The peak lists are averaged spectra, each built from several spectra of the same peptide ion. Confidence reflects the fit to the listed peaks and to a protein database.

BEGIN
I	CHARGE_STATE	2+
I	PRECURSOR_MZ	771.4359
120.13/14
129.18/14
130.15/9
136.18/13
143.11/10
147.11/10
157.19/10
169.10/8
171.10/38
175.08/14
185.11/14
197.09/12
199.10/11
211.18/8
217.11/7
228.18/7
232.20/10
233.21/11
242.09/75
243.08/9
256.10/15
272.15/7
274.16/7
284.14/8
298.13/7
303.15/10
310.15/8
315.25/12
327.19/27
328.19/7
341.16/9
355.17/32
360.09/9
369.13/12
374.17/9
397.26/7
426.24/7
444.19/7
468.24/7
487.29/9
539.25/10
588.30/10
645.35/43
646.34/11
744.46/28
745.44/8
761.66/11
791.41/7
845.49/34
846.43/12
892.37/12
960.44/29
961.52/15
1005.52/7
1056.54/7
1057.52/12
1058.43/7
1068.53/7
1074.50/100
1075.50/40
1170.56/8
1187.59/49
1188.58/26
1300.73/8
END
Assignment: VAALINDTVGTLAAGR
Confidence: 99%
Formula: C66H116N20O22
Calculated mass: 1540.8573 Da
Explained intensity: 67%
Bonds covered: 14 of 15
Order taken from the database: V1-A2
Identified fragments: 175.08 y1, 232.20 y2, 303.15 y3, 374.17 y4, 487.29 y5, 588.30 y6, 645.35 y7, 744.46 y8, 845.49 y9, 960.44 y10, 1074.50 y11, 1187.59 y12, 1300.73 y13, 171.10 b2, 242.09 b3, 355.17 b4, 468.24 b5, 1056.54 y11-H2O, 1057.52 y11-NH3, 1170.56 y12-NH3, 143.11 a2, 327.19 a4, 646.34 y7 M+1, 745.44 y8 M+1, 846.43 y9 M+1, 961.52 y10 M+1, 1058.43 y11-NH3 M+1, 1075.50 y11 M+1, 1188.58 y12 M+1

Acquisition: The sample was prepared from Zea mays. Precursors were fragmented using HCD. Fragment tolerance: 0.5 m/z.